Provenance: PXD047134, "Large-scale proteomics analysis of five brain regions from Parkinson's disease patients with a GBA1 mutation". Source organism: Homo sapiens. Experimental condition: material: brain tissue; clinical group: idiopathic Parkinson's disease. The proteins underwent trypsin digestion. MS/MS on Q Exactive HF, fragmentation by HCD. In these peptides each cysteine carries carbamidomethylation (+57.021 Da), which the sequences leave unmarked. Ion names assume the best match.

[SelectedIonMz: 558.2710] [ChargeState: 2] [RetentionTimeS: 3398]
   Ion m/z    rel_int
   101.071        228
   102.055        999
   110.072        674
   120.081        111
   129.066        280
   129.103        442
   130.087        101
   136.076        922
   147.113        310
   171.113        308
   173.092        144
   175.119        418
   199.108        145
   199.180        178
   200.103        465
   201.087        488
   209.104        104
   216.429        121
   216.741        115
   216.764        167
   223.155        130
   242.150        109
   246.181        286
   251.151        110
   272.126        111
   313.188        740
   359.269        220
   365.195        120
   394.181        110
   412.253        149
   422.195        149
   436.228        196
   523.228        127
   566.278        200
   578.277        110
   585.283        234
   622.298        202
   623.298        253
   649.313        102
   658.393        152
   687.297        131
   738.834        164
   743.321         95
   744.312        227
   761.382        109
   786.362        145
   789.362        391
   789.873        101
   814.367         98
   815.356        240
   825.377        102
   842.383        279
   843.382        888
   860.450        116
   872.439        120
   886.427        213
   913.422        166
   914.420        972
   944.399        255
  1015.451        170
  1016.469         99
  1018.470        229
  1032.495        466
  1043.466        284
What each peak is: 147.113 = y1; 394.181 = y3; 566.278 = b4; 623.298 = b5; 129.103 = y1-H2O; 130.087 = y1-NH3; 102.055 = a1; 110.072 = H immonium
Leading candidate: EWHIGVCSK, strong, 95%
Elemental formula: C49H74N14O14S
Calculated mass: 1114.5230 Da
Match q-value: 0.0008
Measured neutral mass: 1114.527 Da
Order taken from the database: E1-I4, C7-S8